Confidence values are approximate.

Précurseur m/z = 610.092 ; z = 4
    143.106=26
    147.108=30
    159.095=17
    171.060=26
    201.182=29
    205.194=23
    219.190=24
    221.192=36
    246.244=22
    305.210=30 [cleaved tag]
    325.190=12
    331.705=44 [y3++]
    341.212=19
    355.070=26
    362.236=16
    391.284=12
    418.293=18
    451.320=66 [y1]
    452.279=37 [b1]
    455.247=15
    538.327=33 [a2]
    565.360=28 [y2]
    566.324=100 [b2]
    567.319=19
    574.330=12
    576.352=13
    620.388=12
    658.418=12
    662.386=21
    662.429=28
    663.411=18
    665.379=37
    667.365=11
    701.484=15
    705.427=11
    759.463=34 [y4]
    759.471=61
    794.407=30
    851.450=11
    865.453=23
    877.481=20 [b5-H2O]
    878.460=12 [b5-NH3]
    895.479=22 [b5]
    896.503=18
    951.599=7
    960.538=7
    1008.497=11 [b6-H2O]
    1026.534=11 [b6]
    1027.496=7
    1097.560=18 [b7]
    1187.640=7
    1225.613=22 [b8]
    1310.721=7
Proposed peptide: [iTRAQ8plex]-FNVETMAQLLNIPPNK[iTRAQ8plex]
Match probability: 99%
Formula: C96[13C]14H181N27[15N]2O30S | Matched intensity: 40% | Bonds covered: 10 of 15 | Measured neutral mass: 2436.339 Da

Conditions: The biological material was derived from Mus musculus. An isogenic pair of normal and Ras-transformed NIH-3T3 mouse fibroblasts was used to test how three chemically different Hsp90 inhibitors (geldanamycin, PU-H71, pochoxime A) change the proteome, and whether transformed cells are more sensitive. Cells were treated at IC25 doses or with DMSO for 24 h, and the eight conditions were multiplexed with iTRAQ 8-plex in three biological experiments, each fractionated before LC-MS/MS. Experimental condition: material: cultured fibroblast cells; time: 24 h treatment; medium: DMEM with 10% fetal bovine serum; mixed in run: normal NIH-3T3 and Ras-transformed NIH-3T3 cells treated with vehicle (DMSO), geldanamycin, PU-H71 or pochoxime A. For digestion, trypsin was used. The instrument used was TripleTOF 5600.